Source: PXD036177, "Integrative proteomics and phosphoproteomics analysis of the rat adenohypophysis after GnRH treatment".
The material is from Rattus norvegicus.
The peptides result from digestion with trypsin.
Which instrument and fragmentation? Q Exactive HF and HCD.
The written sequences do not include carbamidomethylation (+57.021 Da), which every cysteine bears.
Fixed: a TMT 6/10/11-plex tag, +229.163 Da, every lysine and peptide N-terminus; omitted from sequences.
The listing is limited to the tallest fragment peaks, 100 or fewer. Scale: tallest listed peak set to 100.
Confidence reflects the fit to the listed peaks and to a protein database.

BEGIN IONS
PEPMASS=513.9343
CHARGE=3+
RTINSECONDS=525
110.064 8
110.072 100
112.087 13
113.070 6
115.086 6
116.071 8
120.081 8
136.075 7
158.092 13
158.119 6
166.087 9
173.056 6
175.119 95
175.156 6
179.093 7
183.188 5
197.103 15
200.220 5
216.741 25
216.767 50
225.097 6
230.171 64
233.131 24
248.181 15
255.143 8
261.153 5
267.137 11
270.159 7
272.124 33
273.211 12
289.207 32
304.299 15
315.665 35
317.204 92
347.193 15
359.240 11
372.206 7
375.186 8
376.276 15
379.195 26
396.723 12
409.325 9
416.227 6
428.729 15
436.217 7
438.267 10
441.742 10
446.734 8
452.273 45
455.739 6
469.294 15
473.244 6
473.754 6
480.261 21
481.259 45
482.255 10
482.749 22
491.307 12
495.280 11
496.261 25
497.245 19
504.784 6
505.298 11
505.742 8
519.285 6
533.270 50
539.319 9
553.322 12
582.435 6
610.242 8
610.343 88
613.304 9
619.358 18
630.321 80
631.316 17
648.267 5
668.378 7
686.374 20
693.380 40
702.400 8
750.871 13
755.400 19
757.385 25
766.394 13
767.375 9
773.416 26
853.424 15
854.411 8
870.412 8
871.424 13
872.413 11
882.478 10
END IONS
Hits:
* AHTFSHPPSSSR [99%]
Chemical formula: C64[13C]4H103N20[15N]O20; Monoisotopic mass: 1538.7793 Da; Intensity explained: 39%; Cleavages seen: 8 of 11; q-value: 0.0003; Source protein: TBC1 domain family member 4 (Tbc1d4, D3ZGN0); Location: 649-660; Residues the ladder does not order: A1-H2
Ion assignments:
mz,ion
110.072,imm(H)
112.087,imm(R-NH3)
120.081,imm(F)
158.092,y1-NH3
166.087,y3-H2O 2+
175.119,y1
230.171,cleaved tag
261.153,b3-H2O 2+
267.137,y5 2+
270.159,b3 2+
272.124,internal PSS
273.211,a1
315.665,y6 2+
375.186,y7-H2O 2+
436.217,y4
438.267,b2
446.734,b6-H2O 2+
455.739,b6 2+
533.270,y5
539.319,b3
613.304,y6-NH3
630.321,y6
668.378,b4-H2O
686.374,b4
755.400,b5-H2O
767.375,y7
773.416,b5
854.411,y8